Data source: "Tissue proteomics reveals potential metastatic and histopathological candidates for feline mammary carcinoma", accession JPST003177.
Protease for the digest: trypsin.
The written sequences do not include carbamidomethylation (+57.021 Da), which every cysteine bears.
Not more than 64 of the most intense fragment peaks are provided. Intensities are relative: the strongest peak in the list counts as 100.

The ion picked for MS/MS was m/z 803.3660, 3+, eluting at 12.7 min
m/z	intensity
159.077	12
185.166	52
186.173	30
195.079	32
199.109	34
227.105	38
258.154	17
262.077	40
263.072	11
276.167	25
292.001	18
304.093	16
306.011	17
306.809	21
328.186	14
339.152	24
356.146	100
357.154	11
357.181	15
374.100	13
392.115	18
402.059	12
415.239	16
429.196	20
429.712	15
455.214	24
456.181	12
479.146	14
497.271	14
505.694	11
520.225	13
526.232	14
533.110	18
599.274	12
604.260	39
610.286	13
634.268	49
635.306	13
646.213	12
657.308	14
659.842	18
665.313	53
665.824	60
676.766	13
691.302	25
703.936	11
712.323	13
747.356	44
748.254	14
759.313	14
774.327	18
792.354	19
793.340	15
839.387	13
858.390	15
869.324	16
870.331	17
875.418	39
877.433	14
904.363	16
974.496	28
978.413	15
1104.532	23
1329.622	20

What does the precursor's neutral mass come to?
2407.076 Da, found by subtracting 1.00728 from the m/z and multiplying the difference by 3.

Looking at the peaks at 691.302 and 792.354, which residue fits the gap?
Delta = 101.052; match: threonine (T) (residue mass 101.048).

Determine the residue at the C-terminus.
The residue is lysine (K).

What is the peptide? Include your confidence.
IVDM[+15.9949]ESTEGTPEEVQLNDEEK
Conf.: 99%

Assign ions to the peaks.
{"520.23": "y4", "634.27": "y5", "747.36": "y6", "875.42": "y7", "974.50": "y8", "1329.62": "y11", "665.31": "y11(2+)", "328.19": "b3", "604.26": "b5", "691.30": "b6", "792.35": "b7", "978.41": "b9", "858.39": "y7-NH3", "429.20": "y7-H2O(2+)", "774.33": "b7-H2O", "185.17": "a2", "356.15": "int PEE", "357.18": "int EVQ", "392.12": "int DM[+15.9949]E", "455.21": "int PEEV", "479.15": "int DM[+15.9949]ES"}

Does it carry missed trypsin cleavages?
No missed sites.